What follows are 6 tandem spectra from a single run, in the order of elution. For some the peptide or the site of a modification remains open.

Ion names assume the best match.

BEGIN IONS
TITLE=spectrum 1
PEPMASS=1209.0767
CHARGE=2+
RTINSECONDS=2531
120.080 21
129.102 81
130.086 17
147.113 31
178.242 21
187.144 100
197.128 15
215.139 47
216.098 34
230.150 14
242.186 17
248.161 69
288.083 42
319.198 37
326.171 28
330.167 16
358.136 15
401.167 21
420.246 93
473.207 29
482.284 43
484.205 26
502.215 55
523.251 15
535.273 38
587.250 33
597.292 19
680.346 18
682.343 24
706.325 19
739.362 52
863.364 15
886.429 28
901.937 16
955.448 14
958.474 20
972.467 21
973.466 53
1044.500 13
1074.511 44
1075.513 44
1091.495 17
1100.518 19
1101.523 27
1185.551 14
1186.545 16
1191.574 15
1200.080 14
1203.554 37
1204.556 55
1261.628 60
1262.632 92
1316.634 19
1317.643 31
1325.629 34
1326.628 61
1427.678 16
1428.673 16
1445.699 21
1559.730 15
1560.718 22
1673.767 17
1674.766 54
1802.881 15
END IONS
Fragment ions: immonium F at 120.080, y1-H2O at 129.102, y1-NH3 at 130.086, y1 at 147.113, a2 at 187.144, b2-H2O at 197.128, b2 at 215.139, y2-H2O at 230.150, LK internal at 242.186, y2 at 248.161, DGD internal at 288.083, y3 at 319.198, b3 at 330.167, NDQ internal at 358.136, IDGD internal at 401.167, y4 at 420.246, b5-H2O at 484.205, b5 at 502.215, y5 at 535.273, b6-H2O at 597.292, y6 at 682.343, y7 at 739.362, y8 at 886.429, b9 at 972.467, y9 at 973.466, y10 at 1074.511, y10+i at 1075.513, b10 at 1100.518, y20^2 at 1101.523, y11-H2O at 1185.551, y11-H2O+i at 1186.545, precursor-NH3^2 at 1200.080, y11 at 1203.554, y11+i at 1204.556, y12 at 1316.634, y12+i at 1317.643, b12-NH3 at 1325.629, b12-NH3+i at 1326.628, y13-NH3 at 1427.678, y13-NH3+i at 1428.673, y14 at 1559.730, y15 at 1673.767, y15+i at 1674.766
Peptide: TIDGDLKNDQIETSFGFDTATK with an M+1 precursor
Confidence: 60%
Close rivals: TIDGDLKNDQ[Deamidated]IETSFGFDTATK 30%
Deamidation and a 13C precursor both add about 1 Da.

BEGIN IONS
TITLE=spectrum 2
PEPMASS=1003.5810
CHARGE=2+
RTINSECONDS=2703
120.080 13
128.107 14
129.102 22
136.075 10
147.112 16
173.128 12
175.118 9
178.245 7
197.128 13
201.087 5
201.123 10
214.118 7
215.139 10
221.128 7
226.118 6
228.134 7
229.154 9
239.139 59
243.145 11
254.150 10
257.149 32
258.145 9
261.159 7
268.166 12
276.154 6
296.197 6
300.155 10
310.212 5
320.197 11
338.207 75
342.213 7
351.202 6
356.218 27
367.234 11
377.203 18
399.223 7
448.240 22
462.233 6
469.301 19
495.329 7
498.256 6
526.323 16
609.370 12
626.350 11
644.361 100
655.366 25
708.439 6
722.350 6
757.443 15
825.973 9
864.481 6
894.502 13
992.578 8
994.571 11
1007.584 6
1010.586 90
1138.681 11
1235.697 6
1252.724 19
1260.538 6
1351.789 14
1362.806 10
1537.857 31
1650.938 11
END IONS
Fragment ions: a1 at 128.107, y1-H2O at 129.102, y1 at 147.112, TV-CO internal at 173.128, PV internal at 197.128, TV internal at 201.123, VN internal at 214.118, a2 at 229.154, b2-H2O at 239.139, NK internal at 243.145, PGV internal at 254.150, b2 at 257.149, y2-H2O at 258.145, PVA internal at 268.166, y2 at 276.154, IGE internal at 300.155, VIP internal at 310.212, b3-H2O at 338.207, VNK internal at 342.213, b3 at 356.218, PGVI internal at 367.234, y3 at 377.203, VIGE internal at 399.223, y4 at 448.240, b4 at 469.301, PVATE internal at 498.256, b5 at 526.323, y6-H2O at 626.350, y6 at 644.361, b6 at 655.366, y7 at 757.443, y16^2 at 825.973, y10-H2O at 992.578, precursor-H2O^2 at 994.571, y10 at 1010.586, y11 at 1138.681, y12-NH3 at 1235.697, y12 at 1252.724, y13 at 1351.789, b13 at 1362.806, y15 at 1537.857, y16 at 1650.938
Peptide: [Acetyl]-ITVIGEVNKPGVIPVATEK
Confidence: 90%

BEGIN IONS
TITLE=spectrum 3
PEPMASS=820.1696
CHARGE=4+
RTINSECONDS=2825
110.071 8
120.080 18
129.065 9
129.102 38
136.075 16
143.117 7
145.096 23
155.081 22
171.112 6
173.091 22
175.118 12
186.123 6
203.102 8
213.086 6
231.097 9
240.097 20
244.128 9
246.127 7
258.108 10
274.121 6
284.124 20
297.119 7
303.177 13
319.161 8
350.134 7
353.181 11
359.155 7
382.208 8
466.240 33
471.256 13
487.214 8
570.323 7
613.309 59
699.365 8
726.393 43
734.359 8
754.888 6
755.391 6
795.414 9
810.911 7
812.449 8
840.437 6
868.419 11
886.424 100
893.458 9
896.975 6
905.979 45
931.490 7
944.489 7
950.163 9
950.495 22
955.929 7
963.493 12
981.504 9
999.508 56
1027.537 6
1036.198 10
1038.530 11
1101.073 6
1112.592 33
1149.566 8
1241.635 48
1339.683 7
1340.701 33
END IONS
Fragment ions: none made
Peptide: unknown

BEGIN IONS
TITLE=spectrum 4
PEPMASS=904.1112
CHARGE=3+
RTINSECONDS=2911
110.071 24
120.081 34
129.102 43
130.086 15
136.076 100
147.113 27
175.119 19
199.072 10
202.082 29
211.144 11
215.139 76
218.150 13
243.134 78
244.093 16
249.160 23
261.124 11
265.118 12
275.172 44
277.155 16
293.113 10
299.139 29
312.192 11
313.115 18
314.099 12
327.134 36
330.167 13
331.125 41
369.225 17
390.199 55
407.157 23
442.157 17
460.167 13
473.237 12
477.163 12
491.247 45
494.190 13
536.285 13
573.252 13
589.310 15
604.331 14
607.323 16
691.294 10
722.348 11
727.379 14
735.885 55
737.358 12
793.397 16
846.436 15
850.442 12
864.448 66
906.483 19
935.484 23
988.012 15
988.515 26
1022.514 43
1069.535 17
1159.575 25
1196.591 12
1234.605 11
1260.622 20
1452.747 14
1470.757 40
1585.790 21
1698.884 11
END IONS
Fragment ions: immonium H at 110.071, y1-H2O at 129.102, y1-NH3 at 130.086, immonium Y at 136.076, y1 at 147.113, SN internal at 202.082, PL internal at 211.144, a2 at 215.139, y2 at 218.150, b2 at 243.134, NE internal at 244.093, YL-CO internal at 249.160, PY internal at 261.124, EY-CO internal at 265.118, y3 at 275.172, YL internal at 277.155, EY internal at 293.113, YY-CO internal at 299.139, PLT internal at 312.192, ESN-H2O internal at 313.115, YY internal at 327.134, b3 at 330.167, ESN internal at 331.125, y4 at 390.199, NEY internal at 407.157, ESNE internal at 460.167, y5-H2O at 473.237, y5 at 491.247, SNEY internal at 494.190, PLTHS internal at 536.285, b5 at 573.252, y6 at 604.331, PLTHSA internal at 607.323, y14^2 at 735.885, y15^2 at 793.397, y8-H2O at 846.436, y8 at 864.448, y17^2 at 906.483, y9 at 935.484, y18^2 at 988.012, y18^2+i at 988.515, y10 at 1022.514, y11 at 1159.575, y22^2 at 1234.605, y12 at 1260.622, y14-H2O at 1452.747, y14 at 1470.757, y15 at 1585.790, y16 at 1698.884
Peptide: IESNEYYLIDPLTHSAPYLTN[Deamidated]GAK
Confidence: 99%

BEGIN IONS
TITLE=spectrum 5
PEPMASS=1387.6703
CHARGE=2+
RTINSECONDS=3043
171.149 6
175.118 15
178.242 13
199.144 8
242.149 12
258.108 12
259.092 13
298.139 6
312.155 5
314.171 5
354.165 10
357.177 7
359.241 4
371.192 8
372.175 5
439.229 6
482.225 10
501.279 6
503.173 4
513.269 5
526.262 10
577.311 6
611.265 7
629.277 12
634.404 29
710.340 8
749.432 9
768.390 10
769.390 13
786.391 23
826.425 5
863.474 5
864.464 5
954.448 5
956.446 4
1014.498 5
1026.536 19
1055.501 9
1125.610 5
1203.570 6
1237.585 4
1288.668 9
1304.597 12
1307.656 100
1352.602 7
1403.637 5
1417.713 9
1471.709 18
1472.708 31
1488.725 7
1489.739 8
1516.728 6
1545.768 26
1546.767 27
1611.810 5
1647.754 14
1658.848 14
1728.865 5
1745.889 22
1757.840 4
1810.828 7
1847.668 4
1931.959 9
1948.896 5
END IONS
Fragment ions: y1 at 175.118, LGA internal at 242.149, GAE internal at 258.108, b2 at 259.092, b3-H2O at 354.165, QEV internal at 357.177, y3 at 359.241, ELQ internal at 371.192, b3 at 372.175, b4-H2O at 482.225, b5-H2O at 611.265, b5 at 629.277, y5 at 634.404, b6-H2O at 710.340, y6 at 749.432, y7 at 863.474, y8 at 1026.536, y9 at 1125.610, y10 at 1288.668, y11 at 1417.713, y12-NH3 at 1471.709, y12-NH3+i at 1472.708, y13 at 1545.768, y13+i at 1546.767, y14 at 1658.848, y15-NH3 at 1728.865, y15 at 1745.889, y16 at 1931.959
Peptide: EELQEVN[Deamidated]WSLGAEYVYNDKFALR
Confidence: 70%
Close rivals: EELQEVNWSLGAEYVYNDKFALR with an M+1 precursor 20%
Deamidation and a 13C precursor both add about 1 Da.

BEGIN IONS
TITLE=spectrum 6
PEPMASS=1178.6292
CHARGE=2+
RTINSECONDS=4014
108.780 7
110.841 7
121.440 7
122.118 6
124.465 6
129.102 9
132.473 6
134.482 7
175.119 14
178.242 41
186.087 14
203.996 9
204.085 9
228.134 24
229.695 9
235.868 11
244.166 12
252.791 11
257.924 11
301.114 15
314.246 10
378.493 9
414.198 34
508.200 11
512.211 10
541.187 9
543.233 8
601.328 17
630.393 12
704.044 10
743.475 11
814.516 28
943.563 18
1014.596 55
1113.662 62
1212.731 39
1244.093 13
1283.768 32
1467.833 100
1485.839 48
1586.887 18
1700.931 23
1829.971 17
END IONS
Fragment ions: y1 at 175.119, NA internal at 186.087, b2 at 228.134, NAD internal at 301.114, b4 at 414.198, y5 at 630.393, y6 at 743.475, y7 at 814.516, y8 at 943.563, y9 at 1014.596, y10 at 1113.662, y11 at 1212.731, y12 at 1283.768, y13-H2O at 1467.833, y13 at 1485.839, y14 at 1586.887, y15 at 1700.931, y16 at 1829.971
Peptide: LNADLENTW[Oxidation]AVVAEAIQTILR
Confidence: 90%

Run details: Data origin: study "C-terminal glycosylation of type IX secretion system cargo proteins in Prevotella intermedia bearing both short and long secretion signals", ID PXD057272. The sample was prepared from Prevotella intermedia ATCC 25611 = DSM 20706. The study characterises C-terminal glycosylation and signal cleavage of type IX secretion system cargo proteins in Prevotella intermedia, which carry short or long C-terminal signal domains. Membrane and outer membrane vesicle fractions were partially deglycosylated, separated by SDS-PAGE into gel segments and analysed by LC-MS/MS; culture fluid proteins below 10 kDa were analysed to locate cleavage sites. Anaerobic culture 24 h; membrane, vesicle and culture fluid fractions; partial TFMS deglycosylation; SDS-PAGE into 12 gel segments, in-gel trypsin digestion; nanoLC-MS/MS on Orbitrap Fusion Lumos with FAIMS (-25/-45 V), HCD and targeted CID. Sample conditions: strain: ATCC 25611; medium: brain-heart infusion and tryptic soy broth with hemin, vitamin K and cysteine; time: 24 h growth. Digestion protease: trypsin. Instrument of acquisition: Orbitrap Fusion Lumos.